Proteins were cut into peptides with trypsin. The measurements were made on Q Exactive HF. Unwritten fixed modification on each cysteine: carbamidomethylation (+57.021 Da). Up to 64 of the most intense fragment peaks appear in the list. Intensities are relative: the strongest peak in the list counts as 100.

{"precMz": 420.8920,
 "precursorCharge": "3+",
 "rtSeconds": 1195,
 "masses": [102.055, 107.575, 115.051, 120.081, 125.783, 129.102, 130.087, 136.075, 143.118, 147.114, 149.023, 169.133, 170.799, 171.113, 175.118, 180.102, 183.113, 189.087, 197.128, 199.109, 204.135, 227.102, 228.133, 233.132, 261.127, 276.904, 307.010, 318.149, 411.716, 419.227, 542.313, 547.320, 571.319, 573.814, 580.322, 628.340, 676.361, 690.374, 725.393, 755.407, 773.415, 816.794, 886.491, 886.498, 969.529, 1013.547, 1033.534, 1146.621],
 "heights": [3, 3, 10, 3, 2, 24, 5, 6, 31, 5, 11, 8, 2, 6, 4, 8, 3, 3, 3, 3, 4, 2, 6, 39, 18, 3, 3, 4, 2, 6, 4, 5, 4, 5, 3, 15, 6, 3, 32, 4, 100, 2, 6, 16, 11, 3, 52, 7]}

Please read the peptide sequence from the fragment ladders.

The precursor m/z of 420.8920 at charge 3+ translates to a neutral mass of 1259.654 Da.

The y-ion series, read from the C-terminus, with a start of 19.018 (water plus a proton):
y1 147.114: +128.096 = K
y2 204.135: +57.021 = G
y4 419.227: +215.092 = tentatively N + T, or Q + S, order unknown
y5 547.320: +128.093 = K
y6 676.361: +129.041 = E
y7 773.415: +97.054 = P
y8 886.498: +113.083 = L/I
y9 1033.534: +147.036 = M(+15.99)
y10 1146.621: +113.087 = L/I
Going from the last y ion to the whole peptide (MH+): 114.04 = possibly N, or G + G

b-ion ladder, read starting at the N-terminus, from a single proton (1.007):
b 115.051: +114.044 = possibly N, or G + G
b 228.133: +113.082 = L/I

Putting the steps together: {114.044}LM(ox)LPEK{215.092}GK. This is not a full sequence. Any L could be I.

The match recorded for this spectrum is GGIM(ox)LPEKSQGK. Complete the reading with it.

GG weighs 114.043, for the gap of 114.044.
SQ weighs 215.091, for the gap of 215.092.
The peptide's calculated mass is 1259.654 Da.

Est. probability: 99%
Labelled peaks:
y7	773.415
y9	1033.534
int. IM(ox)-CO	233.132
int. GI-CO	143.118
y1-H2O	129.102
int. IM(ox)	261.127
y8	886.498
b2	115.051
y10	1146.621
b3	228.133
y6	676.361
int. GI	171.113
y4	419.227
y5	547.320
y1	147.114
y1-NH3	130.087
y10²⁺	573.814
y2	204.135
y7-H2O	755.407
int. GIM(ox)	318.149
imm. E	102.055
int. PE-CO	199.109
int. PE	227.102